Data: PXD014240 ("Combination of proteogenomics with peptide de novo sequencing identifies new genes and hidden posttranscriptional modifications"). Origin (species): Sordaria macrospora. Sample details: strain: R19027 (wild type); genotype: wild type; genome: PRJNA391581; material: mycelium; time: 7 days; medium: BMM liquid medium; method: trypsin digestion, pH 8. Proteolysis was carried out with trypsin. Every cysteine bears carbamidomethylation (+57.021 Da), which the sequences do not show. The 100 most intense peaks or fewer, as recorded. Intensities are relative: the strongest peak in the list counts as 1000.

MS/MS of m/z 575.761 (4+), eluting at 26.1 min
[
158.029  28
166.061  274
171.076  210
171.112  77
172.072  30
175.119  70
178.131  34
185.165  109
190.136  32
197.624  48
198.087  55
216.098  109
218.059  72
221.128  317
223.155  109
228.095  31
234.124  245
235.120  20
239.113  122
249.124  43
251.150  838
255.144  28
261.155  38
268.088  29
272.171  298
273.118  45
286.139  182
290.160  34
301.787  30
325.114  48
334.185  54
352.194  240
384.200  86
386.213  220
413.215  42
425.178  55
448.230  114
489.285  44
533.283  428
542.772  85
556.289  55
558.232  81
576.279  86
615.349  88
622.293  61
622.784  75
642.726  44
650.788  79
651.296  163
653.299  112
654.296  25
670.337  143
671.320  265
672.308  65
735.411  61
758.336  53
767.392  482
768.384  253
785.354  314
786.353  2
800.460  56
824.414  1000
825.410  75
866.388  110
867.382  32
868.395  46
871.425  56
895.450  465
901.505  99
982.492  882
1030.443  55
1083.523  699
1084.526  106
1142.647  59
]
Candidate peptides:
1. IHTFGDNTNGCTSAGPHFNPR: firm, 99%
PTMs: only the fixed ones
Theoretical neutral mass: 2299.0189 Da
Share of listed intensity explained: 72%
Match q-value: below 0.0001
Measured neutral mass: 2299.015 Da
Cleavage: one end was not made by the enzyme
Residues the ladder does not order: I1-H2, F4-G5, T8-N9
Ion assignments: [(175.119, "y(1)"), (272.171, "y(2)"), (386.213, "y(3)"), (533.283, "y(4)"), (670.337, "y(5)"), (767.392, "y(6)"), (384.200, "y(6)²⁺"), (824.414, "y(7)"), (895.450, "y(8)"), (448.230, "y(8)²⁺"), (982.492, "y(9)"), (1083.523, "y(10)"), (622.293, "y(11)²⁺"), (650.788, "y(12)²⁺"), (758.336, "y(14)²⁺"), (251.150, "b(2)"), (352.194, "b(3)"), (556.289, "b(5)"), (671.320, "b(6)"), (785.354, "b(7)"), (255.144, "y(2)-NH3"), (334.185, "b(3)-H2O"), (653.299, "b(6)-H2O"), (868.395, "b(8)-H2O"), (223.155, "a(2)"), (172.072, "int NG"), (198.087, "int NT-H2O"), (216.098, "int NT"), (218.059, "int GC"), (221.128, "int TF-CO"), (235.120, "int PH"), (239.113, "int HT"), (249.124, "int TF"), (273.118, "int TNG"), (654.296, "b(6)-H2O iso1"), (786.353, "b(7) iso1"), (1084.526, "y(10) iso1")]